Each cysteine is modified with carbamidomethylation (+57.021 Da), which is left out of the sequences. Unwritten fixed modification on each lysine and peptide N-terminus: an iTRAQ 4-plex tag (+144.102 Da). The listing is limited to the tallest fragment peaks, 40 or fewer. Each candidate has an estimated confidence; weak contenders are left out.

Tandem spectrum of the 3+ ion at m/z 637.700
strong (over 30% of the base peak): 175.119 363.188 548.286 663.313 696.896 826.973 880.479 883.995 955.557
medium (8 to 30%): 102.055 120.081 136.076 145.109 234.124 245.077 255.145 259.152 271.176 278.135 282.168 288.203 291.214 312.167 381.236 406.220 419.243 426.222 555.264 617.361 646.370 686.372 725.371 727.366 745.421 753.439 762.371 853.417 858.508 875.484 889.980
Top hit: NFLTAAIRPHGIFGPR
Chance of being right: 90%
Molecular formula: C86[13C]3H139N26[15N]O20 | Intensity explained: 36% | Protein match: Sterol-4-alpha-carboxylate 3-dehydrogenase, decarboxylating (Nsdhl, Q9R1J0) | Location: 181-196 | Order not shown by the fragments: T4-R8, P9-H10, G11-P15
Matched peaks:
- imm(F), 120.081
- whole tag, 145.109
- y1, 175.119
- y2-NH3, 255.145
- b1, 259.152
- y3-NH3, 312.167
- b2, 406.220
- y6, 646.370
- y13 2+, 696.896
- y14 2+, 753.439
- y15 2+, 826.973
- y8, 880.479

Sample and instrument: Organism of origin: Mus musculus. Sample conditions: material: sperm; itraq mix: Cmtm4 knockout and wild type. The enzyme used for digestion was trypsin. Mass spectrometer: Q Exactive.